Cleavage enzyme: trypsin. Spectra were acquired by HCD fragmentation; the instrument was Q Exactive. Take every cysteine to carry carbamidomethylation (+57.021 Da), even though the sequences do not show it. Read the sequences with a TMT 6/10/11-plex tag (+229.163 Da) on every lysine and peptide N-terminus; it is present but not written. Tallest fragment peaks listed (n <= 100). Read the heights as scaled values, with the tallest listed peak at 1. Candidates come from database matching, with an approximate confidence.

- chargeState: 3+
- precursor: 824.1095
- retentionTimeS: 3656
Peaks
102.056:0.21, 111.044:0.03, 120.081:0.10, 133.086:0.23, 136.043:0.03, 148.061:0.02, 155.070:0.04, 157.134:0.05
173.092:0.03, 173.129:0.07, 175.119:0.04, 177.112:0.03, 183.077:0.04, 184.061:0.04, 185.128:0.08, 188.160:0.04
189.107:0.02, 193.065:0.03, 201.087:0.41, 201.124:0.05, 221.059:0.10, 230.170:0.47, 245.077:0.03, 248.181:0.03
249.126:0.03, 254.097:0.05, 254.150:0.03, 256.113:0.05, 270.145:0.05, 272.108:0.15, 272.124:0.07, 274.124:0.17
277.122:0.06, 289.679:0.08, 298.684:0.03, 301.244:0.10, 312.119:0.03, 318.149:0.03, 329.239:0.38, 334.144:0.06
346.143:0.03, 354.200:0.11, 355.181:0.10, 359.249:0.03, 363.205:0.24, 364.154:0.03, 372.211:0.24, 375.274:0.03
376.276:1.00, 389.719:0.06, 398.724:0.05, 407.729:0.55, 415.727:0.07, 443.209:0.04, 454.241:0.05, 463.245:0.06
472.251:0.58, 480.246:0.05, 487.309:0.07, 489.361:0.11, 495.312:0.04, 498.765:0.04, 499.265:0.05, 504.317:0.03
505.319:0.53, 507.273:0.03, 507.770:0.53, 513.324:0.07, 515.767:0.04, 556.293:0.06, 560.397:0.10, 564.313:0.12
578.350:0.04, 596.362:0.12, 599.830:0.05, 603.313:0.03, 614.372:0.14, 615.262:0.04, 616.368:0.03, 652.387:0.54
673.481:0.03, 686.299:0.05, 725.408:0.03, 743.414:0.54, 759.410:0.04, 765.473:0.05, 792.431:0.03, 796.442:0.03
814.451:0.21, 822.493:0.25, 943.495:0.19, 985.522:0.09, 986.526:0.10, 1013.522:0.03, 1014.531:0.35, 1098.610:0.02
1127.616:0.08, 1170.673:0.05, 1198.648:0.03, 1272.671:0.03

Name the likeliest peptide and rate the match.
VPSTEAEALASSLM(diox)GLFEK
Confidence in the match: good, 90%

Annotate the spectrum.
102.056	immonium E
120.081	immonium F
157.134	internal AL-CO
173.092	internal EA-CO
173.129	internal SL-CO
183.077	internal EA-H2O
185.128	internal AL
193.065	internal M(diox)G-CO
201.087	internal EA
201.124	internal SL
221.059	internal M(diox)G
230.170	whole tag
249.126	internal LM(diox)-CO
272.124	internal AEA
277.122	internal LM(diox)
301.244	a(1)
329.239	b(1)
334.144	internal LM(diox)G
346.143	internal SLM(diox)-H2O
359.249	y(1)-NH3
364.154	internal SLM(diox)
376.276	y(1)
487.309	y(2)-H2O
495.312	b(3)-H2O
505.319	y(2)
513.324	b(3)
596.362	b(4)-H2O
614.372	b(4)
615.262	internal PSTEAE
652.387	y(3)
725.408	b(5)-H2O
743.414	b(5)
765.473	y(4)
796.442	b(6)-H2O
814.451	b(6)
822.493	y(5)
943.495	b(7)
985.522	y(6)
986.526	y(6) 13C
1014.531	b(8)
1098.610	y(7)
1127.616	b(9)
1198.648	b(10)
1272.671	y(9)

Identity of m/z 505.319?
The peak at m/z 505.319 is the ion y(2), which here means the last 2 residues (EK), charge 1+.

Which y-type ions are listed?
y1, y2, y3, y4, y5, y6, y7 and y9.